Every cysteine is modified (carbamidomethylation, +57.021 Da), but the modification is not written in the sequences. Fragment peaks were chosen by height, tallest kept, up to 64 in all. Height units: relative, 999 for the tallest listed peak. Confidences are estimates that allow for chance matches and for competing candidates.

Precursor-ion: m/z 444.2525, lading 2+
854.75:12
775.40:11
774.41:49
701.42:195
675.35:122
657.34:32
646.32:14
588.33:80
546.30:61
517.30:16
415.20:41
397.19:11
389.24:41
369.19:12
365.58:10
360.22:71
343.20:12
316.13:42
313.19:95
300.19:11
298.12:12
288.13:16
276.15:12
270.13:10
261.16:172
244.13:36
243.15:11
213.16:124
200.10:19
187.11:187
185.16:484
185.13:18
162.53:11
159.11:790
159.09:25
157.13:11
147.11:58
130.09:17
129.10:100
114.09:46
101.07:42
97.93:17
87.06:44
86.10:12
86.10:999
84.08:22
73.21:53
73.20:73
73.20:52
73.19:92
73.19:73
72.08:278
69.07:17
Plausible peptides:
- IVEWVNK - confident
Mass error: -0.9 ppm; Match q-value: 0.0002; From protein: Uncharacterized protein (NEMVEDRAFT_v1g167354, A7S7E1); Position in protein: 539-545; Species: Nematostella vectensis; Measured neutral mass: 886.490 Da; Order not shown by the fragments: none
Peak annotations: 147.11 = y1 | 261.16 = y2 | 360.22 = y3 | 546.30 = y4 | 675.35 = y5 | 774.41 = y6 | 213.16 = b2 | 129.10 = y1-H2O | 130.09 = y1-NH3 | 243.15 = y2-H2O | 244.13 = y2-NH3 | 343.20 = y3-NH3 | 657.34 = y5-H2O | 185.16 = a2 | 288.13 = int(EW-CO) | 298.12 = int(EW-H2O) | 316.13 = int(EW) | 397.19 = int(VEW-H2O) | 415.20 = int(VEW) | 72.08 = V immonium | 84.08 = K-NH3 immonium | 86.10 = L/I immonium | 87.06 = N immonium | 159.09 = W immonium

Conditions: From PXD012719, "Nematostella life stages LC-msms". The specimen is from Nematostella vectensis. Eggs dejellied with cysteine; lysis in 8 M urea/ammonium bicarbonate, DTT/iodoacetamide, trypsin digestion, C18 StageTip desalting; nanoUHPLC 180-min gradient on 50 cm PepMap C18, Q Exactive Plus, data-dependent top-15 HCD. Enzymatic digestion was performed using trypsin. Frag. method: HCD.